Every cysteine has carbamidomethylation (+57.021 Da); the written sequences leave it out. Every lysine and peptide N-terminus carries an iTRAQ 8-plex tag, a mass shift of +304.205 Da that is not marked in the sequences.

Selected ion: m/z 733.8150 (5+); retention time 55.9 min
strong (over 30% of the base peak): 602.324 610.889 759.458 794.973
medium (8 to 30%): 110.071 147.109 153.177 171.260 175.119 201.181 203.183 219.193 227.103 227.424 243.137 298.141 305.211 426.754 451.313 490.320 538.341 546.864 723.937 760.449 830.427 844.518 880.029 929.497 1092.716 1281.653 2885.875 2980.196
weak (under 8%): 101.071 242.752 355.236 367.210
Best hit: KELLQPEAAVALLEAQAGTGHVIDPATSAR
Confidence: 90%
Elemental formula: C147[13C]14H270N44[15N]2O50 | Calculated mass: 3664.0409 Da | Precursor mass error: -0.6 ppm | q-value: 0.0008 | Order not fixed by the main ion series: K1-L3, P6-E7, L12-A17, G18-H21, I23-D24, P25-A29
Ions assigned:
imm(Q)	101.071
imm(H)	110.071
y1	175.119
PE internal	227.103
PEA internal	298.141
intact tag	305.211
b3^2	490.320
b4-NH3^2	538.341
b4^2	546.864
y6	602.324
b5^2	610.889
b7^2	723.937
b8^2	759.458
b9^2	794.973
y8	830.427
b10^2	844.518
b11^2	880.029
y9	929.497
b4	1092.716
y13	1281.653

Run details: The sample comes from Capra hircus. Conditions of this sample: strain: Anhui white goat; material: ovary; itraq mix: prepubertal and pubertal ovaries. Digest: trypsin. Spectrometer: Q Exactive HF.